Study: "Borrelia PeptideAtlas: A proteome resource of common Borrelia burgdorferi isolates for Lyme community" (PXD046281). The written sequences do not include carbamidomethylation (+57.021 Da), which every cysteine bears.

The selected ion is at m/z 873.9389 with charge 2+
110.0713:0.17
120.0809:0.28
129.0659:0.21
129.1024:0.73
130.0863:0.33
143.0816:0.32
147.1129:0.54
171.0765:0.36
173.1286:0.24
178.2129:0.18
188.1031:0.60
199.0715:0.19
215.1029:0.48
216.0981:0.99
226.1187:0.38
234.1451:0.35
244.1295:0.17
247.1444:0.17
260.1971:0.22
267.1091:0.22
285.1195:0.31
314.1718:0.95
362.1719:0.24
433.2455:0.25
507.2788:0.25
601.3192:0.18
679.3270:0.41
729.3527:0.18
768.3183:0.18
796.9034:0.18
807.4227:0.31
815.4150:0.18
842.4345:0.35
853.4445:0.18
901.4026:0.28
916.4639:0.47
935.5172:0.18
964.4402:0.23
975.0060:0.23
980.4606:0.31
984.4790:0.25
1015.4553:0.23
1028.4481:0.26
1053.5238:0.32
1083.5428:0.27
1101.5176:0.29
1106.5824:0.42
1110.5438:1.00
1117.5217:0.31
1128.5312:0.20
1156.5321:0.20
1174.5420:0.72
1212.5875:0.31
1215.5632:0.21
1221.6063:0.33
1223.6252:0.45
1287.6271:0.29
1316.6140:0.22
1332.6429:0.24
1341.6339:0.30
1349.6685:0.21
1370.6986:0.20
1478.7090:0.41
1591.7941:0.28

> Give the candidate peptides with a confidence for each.
[+42.0106]-ILEQDGNKKGDTTASK
Estimated probability: 0.90

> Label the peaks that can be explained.
y1-H2O 129.1024
y1-NH3 130.0863
y1 147.1129
y2 234.1451
y5 507.2788
y7 679.3270
y8 807.4227
y9 935.5172
y11 1106.5824
y12 1221.6063
y13-NH3 1332.6429
y13 1349.6685
y14 1478.7090
y15 1591.7941

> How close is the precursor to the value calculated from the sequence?
Calculation gives m/z 873.9471, hence an error of -9.3 ppm.

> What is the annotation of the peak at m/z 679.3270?
You are looking at y7 at m/z 679.3270, which corresponds to the last 7 residues (GDTTASK), charge 1+.

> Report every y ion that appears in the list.
y1, y2, y5, y7, y8, y9, y11, y12, y13, y14 and y15.